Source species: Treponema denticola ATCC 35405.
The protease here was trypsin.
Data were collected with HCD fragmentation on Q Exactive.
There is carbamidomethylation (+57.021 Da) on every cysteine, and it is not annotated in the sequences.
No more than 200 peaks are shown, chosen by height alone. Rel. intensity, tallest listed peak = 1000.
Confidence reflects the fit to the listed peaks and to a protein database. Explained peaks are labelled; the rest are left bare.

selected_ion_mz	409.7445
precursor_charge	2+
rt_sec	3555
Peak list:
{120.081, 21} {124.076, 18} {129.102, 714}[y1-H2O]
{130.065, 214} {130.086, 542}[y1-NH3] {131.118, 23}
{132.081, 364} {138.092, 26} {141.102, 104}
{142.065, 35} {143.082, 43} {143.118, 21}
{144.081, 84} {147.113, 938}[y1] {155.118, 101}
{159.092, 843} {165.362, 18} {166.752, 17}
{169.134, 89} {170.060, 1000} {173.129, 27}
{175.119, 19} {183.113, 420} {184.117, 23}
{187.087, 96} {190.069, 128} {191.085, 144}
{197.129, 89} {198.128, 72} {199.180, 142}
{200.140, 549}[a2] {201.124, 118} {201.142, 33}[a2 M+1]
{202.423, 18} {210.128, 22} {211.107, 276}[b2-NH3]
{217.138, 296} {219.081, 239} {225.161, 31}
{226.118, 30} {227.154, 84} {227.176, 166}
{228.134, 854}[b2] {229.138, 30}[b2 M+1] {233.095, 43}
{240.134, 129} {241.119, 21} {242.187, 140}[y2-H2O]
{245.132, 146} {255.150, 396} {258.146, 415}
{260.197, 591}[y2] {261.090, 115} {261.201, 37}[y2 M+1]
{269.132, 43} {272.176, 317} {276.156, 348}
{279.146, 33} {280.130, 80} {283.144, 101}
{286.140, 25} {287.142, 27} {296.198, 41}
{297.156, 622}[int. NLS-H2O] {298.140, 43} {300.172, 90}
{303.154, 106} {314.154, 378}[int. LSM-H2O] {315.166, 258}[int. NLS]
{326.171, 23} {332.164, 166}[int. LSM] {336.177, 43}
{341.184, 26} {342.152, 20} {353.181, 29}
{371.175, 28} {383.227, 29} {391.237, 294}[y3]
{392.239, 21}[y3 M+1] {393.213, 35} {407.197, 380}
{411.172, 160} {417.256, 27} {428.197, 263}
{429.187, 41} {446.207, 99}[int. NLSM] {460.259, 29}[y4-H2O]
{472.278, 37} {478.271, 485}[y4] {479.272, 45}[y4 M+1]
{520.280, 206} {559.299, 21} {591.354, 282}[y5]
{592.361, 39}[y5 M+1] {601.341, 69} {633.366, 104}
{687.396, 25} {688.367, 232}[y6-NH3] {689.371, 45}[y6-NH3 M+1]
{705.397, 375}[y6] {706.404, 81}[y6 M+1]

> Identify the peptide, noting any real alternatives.
1) INLSMLK	99%